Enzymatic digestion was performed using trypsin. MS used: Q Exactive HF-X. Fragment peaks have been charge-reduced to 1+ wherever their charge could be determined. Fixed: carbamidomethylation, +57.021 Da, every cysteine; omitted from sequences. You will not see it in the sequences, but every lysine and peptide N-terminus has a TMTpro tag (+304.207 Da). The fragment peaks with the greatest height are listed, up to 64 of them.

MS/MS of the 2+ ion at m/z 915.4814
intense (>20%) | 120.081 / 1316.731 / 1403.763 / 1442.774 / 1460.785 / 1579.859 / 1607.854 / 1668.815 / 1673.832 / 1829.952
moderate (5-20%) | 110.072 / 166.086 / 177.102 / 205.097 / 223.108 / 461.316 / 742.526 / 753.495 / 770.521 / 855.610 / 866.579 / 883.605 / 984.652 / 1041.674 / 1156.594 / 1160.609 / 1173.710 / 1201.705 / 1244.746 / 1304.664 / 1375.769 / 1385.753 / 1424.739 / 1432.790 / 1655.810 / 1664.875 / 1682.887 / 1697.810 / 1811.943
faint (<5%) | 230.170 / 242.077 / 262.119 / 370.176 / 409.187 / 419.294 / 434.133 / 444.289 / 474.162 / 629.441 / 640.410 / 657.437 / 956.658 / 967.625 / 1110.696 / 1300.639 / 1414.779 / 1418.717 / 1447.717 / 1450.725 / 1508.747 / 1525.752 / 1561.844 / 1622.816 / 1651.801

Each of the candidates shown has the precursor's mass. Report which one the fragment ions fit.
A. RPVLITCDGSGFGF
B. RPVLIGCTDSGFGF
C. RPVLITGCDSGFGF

Option C: RPVLITGCDSGFGF. Matched b and y ions: 13 for A, 13 for B and 15 for C.

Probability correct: 0.99
Assigned peaks:
- y1+, 166.09
- y2+, 223.11
- y3+, 370.18
- b1+, 461.32
- b3+, 657.44
- b4+, 770.52
- b5+, 883.61
- b6+, 984.65
- b7+, 1041.67
- b8+, 1201.71
- b9+, 1316.73
- b10+, 1403.76
- b11+, 1460.79
- b12+, 1607.85
- b13+, 1664.88
- y2-H2O+, 205.10
- y4-H2O+, 409.19
- b3-NH3+, 640.41
- b4-NH3+, 753.50
- b5-NH3+, 866.58
- b6-NH3+, 967.63
- b10-H2O+, 1385.75
- b11-H2O+, 1442.77
- a3+, 629.44
- a4+, 742.53
- a5+, 855.61
- a6+, 956.66
- a8+, 1173.71
- a10+, 1375.77
- a11+, 1432.79
- a12+, 1579.86
- precursor+, 1829.95
- int(GFG), 262.12
- int(TGCD), 434.13
- imm(F), 120.08